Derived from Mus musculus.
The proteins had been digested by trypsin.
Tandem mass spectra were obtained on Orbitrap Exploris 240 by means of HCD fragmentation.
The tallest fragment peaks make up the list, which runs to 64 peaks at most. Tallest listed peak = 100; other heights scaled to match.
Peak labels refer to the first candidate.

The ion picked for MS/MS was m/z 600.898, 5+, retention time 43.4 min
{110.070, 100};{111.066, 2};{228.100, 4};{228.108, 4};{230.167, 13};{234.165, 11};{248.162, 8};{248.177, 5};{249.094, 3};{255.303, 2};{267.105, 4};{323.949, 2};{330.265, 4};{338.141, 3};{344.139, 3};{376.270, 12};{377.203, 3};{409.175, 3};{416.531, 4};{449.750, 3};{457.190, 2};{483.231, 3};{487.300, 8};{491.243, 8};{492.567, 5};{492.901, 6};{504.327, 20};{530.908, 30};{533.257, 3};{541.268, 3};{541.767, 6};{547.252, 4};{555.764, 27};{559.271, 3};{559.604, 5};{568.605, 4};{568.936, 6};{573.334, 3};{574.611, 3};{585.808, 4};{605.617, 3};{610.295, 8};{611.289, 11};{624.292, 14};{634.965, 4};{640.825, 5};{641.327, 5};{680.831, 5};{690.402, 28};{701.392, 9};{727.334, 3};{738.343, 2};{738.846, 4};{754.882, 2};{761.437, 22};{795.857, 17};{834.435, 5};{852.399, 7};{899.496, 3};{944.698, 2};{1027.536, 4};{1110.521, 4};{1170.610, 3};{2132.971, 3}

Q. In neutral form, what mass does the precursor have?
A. 2999.454 Da = 5 × (m/z − 1.00728).

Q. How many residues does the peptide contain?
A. It has 21 residues.

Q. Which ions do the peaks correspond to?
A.
110.070 imm(H)
230.167 whole tag
248.162 b2^2
249.094 int EH-18
267.105 int EH
338.141 int AEH
344.139 int LDD
376.270 y1
377.203 b4^2
409.175 int AAEH
416.531 b8^3
449.750 y5^2
487.300 y2-17
491.243 b6^2
492.567 b10^3
492.901 b10^3 13C
504.327 y2
530.908 b11^3
547.252 b7-17^2
555.764 b7^2
568.605 b12^3
568.936 b12^3 13C
611.289 b13^3
624.292 b8^2
634.965 b14^3
640.825 y9-17^2
641.327 y9-17^2 13C
680.831 b9^2
690.402 y3
738.343 b10^2
738.846 b10^2 13C
754.882 y11-17^2
761.437 y4
795.857 b11^2
852.399 b12^2
1027.536 y6
1110.521 b7

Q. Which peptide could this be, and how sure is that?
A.
1. HK(tmt)EENNEHLDDLQAAEHAWQK(tmt) | confident, 99%

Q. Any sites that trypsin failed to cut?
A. It contains 1, located after K2.